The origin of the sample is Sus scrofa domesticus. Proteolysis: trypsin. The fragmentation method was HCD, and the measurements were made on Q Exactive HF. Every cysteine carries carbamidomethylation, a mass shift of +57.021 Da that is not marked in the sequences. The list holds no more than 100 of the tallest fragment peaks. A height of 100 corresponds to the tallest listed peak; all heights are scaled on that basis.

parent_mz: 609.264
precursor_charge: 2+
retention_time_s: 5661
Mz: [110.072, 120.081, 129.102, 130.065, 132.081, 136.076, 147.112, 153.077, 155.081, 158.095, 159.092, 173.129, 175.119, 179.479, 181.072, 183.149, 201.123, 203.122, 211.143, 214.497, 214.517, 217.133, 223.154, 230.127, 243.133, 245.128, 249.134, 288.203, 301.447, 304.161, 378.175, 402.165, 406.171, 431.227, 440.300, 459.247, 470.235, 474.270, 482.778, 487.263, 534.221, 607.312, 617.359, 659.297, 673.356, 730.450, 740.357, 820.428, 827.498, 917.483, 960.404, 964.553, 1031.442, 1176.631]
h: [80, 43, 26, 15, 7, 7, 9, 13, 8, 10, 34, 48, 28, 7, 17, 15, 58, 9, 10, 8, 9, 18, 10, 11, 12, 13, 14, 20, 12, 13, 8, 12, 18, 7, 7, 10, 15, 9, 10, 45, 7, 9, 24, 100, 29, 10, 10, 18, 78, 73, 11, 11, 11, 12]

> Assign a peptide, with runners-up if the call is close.
WAWDPEEER
Confidence: 98%

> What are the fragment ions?
- 158.095: y1-NH3
- 159.092: immonium W
- 175.119: y1
- 230.127: a2
- 304.161: y2
- 659.297: y5
- 960.404: y7
- 1031.442: y8